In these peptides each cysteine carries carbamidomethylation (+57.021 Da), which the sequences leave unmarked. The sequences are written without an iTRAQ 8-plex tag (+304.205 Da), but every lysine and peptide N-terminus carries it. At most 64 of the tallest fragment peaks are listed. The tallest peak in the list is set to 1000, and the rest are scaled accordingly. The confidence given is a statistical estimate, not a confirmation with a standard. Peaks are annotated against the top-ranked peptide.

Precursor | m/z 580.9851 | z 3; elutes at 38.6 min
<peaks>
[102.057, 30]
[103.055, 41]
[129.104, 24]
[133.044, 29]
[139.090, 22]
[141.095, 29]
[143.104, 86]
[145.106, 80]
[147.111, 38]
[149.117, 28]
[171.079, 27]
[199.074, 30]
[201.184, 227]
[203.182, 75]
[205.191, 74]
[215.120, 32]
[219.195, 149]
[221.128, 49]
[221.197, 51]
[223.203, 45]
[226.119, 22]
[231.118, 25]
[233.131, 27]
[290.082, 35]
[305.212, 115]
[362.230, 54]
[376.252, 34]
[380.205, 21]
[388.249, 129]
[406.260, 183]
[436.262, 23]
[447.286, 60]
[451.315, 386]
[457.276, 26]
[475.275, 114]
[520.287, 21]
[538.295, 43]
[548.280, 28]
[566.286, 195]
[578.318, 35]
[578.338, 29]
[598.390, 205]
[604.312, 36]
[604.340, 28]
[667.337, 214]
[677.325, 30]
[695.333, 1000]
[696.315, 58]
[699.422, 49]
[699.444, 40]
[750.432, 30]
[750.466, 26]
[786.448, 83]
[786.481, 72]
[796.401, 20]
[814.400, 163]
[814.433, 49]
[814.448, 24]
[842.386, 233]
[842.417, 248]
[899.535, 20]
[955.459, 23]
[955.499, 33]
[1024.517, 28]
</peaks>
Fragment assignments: 451.32 is y1 +K, 598.39 is y2 +F, 699.44 is y3 +T, 786.48 is y4 +S, 899.54 is y5 +L, 406.26 is b1 +T, 566.29 is b2 +C, 695.33 is b3 +E, 842.42 is b4 +F, 955.50 is b5 +L, 548.28 is b2-H2O, 677.33 is b3-H2O, 1024.52 is b6-H2O, 538.30 is a2, 667.34 is a3, 290.08 is internal-CE, 102.06 is Imm-E, 133.04 is Imm-C(cam), 305.21 is tag ion
Top candidate: TCEFLSTFK [99%]
Modifications: only the fixed ones
Chemical formula: C65[13C]14H125N17[15N]2O22S
Calculated mass: 1739.9378 Da
Precursor mass error: -2.5 ppm
Matched intensity: 54%
Bonds covered: 8 of 8
Source protein: Serpin domain-containing protein (SERPINB9, A0ABI7XTT4)
Residues: 169-177
Neutral mass: 1739.933 Da

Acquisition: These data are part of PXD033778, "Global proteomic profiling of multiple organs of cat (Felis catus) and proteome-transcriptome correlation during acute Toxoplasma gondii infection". Origin (species): Felis catus. Recorded for this sample: time: 7 days post-infection. Protein cleavage by trypsin. Data were collected on TripleTOF 5600.